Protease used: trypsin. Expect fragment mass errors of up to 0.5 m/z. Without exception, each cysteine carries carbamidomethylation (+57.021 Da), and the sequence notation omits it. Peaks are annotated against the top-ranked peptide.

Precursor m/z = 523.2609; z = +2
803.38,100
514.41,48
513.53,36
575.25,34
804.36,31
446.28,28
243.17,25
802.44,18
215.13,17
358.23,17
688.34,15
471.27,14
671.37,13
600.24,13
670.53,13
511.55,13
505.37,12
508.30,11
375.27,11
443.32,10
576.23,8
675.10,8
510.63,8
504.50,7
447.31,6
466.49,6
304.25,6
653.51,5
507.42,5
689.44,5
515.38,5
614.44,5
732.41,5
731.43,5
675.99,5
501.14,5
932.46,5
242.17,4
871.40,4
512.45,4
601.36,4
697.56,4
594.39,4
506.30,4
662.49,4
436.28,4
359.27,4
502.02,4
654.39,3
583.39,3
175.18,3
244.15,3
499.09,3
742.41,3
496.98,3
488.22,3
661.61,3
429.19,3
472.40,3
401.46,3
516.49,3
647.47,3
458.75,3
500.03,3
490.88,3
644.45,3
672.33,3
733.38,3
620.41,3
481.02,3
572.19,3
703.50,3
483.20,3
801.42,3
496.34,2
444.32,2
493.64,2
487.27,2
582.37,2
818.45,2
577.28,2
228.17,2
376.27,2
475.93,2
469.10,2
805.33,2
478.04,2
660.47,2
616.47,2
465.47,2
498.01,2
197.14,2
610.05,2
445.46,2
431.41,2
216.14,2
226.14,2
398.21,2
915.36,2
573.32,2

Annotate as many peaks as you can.
175.18	y1
215.13	a2
243.17	b2
304.25	y2
358.23	b3
359.27	b3 iso1
375.27	y3
376.27	y3 iso1
429.19	y4-NH3
443.32	a4
446.28	y4
447.31	y4 iso1
471.27	b4
472.40	b4 iso1
514.41	prec-H2O^2+
575.25	y5
576.23	y5 iso1
582.37	b5-H2O
600.24	b5
601.36	b5 iso1
671.37	b6
672.33	b6 iso1
688.34	y6
689.44	y6 iso1
742.41	b7
803.38	y7
804.36	y7 iso1
871.40	b8
932.46	y8

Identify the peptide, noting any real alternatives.
LEDLEAAER
Assignment confidence: very high
Alternative assignments: none

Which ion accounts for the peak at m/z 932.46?
At m/z 932.46 the ion is y8, which denotes the last 8 residues (EDLEAAER), charge 1+.

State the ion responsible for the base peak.
At m/z 803.38: y7, corresponding to the last 7 residues (DLEAAER), charge 1+.